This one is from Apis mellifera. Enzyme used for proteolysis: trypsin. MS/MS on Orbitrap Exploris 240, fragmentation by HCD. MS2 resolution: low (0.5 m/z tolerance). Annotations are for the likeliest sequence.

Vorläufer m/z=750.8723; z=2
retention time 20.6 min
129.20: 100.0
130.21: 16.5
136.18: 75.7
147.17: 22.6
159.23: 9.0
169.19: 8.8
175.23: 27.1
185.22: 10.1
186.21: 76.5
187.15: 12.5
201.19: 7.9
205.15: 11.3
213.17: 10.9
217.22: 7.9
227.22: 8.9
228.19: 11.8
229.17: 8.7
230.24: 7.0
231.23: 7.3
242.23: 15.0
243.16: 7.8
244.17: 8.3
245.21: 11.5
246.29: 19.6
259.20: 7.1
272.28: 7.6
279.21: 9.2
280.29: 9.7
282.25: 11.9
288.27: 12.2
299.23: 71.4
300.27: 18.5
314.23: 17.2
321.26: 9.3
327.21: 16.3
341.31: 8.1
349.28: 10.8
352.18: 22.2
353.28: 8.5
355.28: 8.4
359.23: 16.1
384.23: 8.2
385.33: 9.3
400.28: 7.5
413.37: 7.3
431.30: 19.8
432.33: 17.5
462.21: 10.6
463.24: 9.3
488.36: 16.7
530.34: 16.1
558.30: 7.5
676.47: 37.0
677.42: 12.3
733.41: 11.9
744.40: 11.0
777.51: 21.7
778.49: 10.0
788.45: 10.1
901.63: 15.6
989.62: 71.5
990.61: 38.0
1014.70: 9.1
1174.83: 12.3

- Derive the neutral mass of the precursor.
  It comes to 1499.730 Da, via (m/z − 1.00728) × 2.

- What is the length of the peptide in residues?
  Residue count: 13.

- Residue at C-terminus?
  Lysine [K].

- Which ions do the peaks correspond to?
  y1-18 129.20 | y1 147.17 | y2-18 228.19 | y2 246.29 | a2 299.23 | b2 327.21 | b3 384.23 | b7^2 413.37 | y4 432.33 | y6 676.47 | y6+i 677.42 | y7 777.51 | y7+i 778.49 | y9 989.62 | y9+i 990.61 | y11 1174.83

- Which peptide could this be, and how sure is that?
  YYGKPDTPFGEVK [99%]